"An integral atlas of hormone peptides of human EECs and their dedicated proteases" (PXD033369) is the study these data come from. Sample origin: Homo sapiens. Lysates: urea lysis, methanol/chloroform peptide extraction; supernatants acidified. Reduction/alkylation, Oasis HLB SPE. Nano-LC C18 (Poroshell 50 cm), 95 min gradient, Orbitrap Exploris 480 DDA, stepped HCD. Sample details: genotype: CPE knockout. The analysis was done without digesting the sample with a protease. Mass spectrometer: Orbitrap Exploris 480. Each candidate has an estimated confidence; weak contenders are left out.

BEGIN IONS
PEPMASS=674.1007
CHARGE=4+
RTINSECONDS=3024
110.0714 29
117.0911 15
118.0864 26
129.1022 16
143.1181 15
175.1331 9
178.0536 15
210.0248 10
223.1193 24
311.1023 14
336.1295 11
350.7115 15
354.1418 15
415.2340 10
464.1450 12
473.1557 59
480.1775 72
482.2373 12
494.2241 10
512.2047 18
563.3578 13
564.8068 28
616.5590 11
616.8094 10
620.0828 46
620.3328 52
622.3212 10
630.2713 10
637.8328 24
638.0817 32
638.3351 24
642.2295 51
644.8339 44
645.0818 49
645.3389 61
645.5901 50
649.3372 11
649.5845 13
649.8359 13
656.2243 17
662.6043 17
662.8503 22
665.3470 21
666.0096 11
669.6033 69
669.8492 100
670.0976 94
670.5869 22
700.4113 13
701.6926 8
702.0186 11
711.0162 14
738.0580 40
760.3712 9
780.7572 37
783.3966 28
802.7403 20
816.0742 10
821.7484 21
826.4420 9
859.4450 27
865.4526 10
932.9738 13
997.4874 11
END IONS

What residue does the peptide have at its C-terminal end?
Valine (V).

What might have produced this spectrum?
DTHKSEIAHRFKDLGEEHFKGLV
Probability: 0.99

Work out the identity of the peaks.
118.0864 -> y1; 563.3578 -> y5; 700.4113 -> y6; 350.7115 -> y6++; 415.2340 -> y7++; 564.8068 -> y10++; 622.3212 -> y11++; 738.0580 -> y19+++; 780.7572 -> y20+++; 826.4420 -> y21+++; 620.0828 -> y21++++; 354.1418 -> b3; 482.2373 -> b4; 783.3966 -> b13++; 932.9738 -> b16++; 997.4874 -> b17++; 711.0162 -> b18+++; 802.7403 -> b20+++; 821.7484 -> b21+++; 859.4450 -> b22+++; 336.1295 -> b3-H2O; 669.6033 -> precursor-H2O++++; 669.8492 -> precursor-NH3++++; 110.0714 -> Imm-H; 620.3328 -> y21++++ M+1; 670.0976 -> precursor-NH3++++ M+1